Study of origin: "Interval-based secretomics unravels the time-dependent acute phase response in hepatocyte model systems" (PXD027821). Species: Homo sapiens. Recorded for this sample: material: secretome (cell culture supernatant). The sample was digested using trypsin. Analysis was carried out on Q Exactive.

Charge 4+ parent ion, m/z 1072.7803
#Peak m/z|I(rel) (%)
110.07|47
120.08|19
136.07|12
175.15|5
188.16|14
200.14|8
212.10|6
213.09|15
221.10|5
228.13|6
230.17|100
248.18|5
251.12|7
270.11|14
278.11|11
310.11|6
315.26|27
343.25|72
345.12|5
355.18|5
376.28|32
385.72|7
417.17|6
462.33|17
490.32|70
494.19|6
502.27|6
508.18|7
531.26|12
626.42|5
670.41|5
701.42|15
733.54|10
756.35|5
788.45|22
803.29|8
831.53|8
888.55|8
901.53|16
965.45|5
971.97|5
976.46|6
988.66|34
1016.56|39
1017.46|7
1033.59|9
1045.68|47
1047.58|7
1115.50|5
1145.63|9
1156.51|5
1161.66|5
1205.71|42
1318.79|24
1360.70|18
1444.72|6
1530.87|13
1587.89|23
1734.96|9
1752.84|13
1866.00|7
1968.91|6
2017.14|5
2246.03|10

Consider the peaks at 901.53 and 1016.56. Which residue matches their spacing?
They sit 115.03 apart, and that matches aspartate (D) (residue mass 115.03).

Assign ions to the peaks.
376.28,y1+
733.54,y2+
988.66,y5+
1045.68,y6+
1205.71,y7+
1318.79,y8+
1530.87,y10+
1587.89,y11+
1734.96,y12+
1866.00,y13+
343.25,b1+
490.32,b2+
701.42,b4+
788.45,b5+
901.53,b6+
1016.56,b7+
1360.70,b10+
1752.84,b14-CH4SO+
1968.91,b16-CH4SO+
2246.03,b18-CH4SO+
315.26,a1+
462.33,a2+
200.14,NI-CO internal
212.10,PN internal
213.09,PD internal
228.13,NI internal
270.11,GPD internal
278.11,YN internal
310.11,HGD internal
417.17,FGPD internal
110.07,Imm-H
230.17,tag ion

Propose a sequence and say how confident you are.
[TMT6plex]-LFPNSLDQTDM[Oxidation]HGDSEYNIMFGPDIC[Carbamidomethyl]GPGTK[TMT6plex]K[TMT6plex] (prob. 85%) or [TMT6plex]-LFPNSLDQTDMHGDSEYNIM[Oxidation]FGPDIC[Carbamidomethyl]GPGTK[TMT6plex]K[TMT6plex] (prob. 15%)
The peaks do not settle the modification site.

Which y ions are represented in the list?
y1, y2, y5, y6, y7, y8, y10, y11, y12 and y13.

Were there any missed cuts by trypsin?
Missed cleavages: 1; C-terminal to K31.

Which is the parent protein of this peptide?
Calreticulin (CALR, P27797), residues 112 to 143.